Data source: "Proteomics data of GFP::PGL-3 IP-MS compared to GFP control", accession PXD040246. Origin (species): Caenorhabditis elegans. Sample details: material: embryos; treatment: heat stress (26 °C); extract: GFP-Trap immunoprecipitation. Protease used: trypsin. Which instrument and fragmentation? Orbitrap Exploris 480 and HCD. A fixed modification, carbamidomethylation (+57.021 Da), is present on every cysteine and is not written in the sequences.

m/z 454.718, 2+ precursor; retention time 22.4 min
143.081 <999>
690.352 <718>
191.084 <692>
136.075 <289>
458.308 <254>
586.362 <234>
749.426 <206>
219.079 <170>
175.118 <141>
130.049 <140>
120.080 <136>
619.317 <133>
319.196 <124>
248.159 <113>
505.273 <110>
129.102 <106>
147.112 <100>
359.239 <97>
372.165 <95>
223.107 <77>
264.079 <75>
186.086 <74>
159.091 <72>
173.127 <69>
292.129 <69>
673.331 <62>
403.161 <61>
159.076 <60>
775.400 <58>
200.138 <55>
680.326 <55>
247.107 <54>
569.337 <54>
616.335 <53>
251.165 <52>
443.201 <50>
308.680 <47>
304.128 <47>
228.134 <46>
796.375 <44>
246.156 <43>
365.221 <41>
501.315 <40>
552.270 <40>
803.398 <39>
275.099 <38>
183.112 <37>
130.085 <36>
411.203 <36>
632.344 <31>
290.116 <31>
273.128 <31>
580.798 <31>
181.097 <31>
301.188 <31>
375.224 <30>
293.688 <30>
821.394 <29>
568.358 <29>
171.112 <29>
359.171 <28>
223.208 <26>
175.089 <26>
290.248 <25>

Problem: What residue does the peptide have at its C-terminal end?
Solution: K, lysine.

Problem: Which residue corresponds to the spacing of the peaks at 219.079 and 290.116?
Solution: A gap of 71.037 fits alanine (A), residue mass 71.037.

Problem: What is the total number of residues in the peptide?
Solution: 8 amino acid residues.

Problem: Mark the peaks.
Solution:
  129.102 y1-H2O+
  130.085 y1-NH3+
  147.112 y1+
  159.091 Imm-W
  191.084 a2+
  219.079 b2+
  248.159 y2+
  290.116 b3+
  301.188 y3-H2O+
  319.196 y3+
  359.171 int(WAT)
  372.165 int(ANW)
  411.203 y7++
  443.201 int(ANWA)
  505.273 y4+
  619.317 y5+
  673.331 y6-NH3+
  690.352 y6+
  821.394 y7+

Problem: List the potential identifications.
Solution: SMANWATK
How sure: almost certain, 99%
Other contenders: n/a

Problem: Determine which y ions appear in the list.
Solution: y1, y2, y3, y4, y5, y6 and y7.

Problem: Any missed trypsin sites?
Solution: Zero.